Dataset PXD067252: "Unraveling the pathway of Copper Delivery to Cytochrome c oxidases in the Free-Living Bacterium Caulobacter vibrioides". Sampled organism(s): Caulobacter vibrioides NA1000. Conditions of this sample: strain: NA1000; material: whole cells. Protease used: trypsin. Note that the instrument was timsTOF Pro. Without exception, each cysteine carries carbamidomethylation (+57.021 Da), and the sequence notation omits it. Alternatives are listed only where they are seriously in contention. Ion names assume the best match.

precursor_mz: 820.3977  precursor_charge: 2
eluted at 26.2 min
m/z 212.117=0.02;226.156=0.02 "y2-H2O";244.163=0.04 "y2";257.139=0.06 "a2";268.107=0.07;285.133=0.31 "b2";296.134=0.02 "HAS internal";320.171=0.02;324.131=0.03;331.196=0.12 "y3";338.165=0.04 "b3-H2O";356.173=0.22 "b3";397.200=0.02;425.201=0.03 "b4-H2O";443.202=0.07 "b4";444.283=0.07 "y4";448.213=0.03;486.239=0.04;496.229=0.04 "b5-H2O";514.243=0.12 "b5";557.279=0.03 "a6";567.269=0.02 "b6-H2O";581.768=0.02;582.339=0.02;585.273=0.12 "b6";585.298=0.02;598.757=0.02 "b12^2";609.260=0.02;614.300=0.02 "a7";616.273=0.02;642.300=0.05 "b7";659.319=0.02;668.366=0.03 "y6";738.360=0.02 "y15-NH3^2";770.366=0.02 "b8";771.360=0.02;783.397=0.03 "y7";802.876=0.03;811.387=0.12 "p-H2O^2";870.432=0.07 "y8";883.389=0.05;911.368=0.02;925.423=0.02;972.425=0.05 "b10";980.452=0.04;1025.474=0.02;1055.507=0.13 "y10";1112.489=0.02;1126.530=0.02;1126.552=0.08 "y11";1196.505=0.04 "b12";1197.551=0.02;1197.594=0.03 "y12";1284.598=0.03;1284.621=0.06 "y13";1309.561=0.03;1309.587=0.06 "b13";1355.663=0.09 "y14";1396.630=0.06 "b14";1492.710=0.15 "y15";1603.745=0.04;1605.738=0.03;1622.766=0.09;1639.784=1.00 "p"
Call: FHASAAGQSDSHLSPK, probability 99%
Mods: none
Chemical formula: C70H106N22O24
Precursor error: +3.5 ppm
Backbone bonds with an ion: 13 of 15
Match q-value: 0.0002
Protein: TonB-dependent outer membrane channel HutA (hutA, A0A0H3CA06)
Protein positions: 457-472
Organism: Caulobacter vibrioides
Measured neutral mass: 1638.781 Da
Peptide ends: one end was not made by the enzyme
Order not shown by the fragments: S11-H12, P15-K16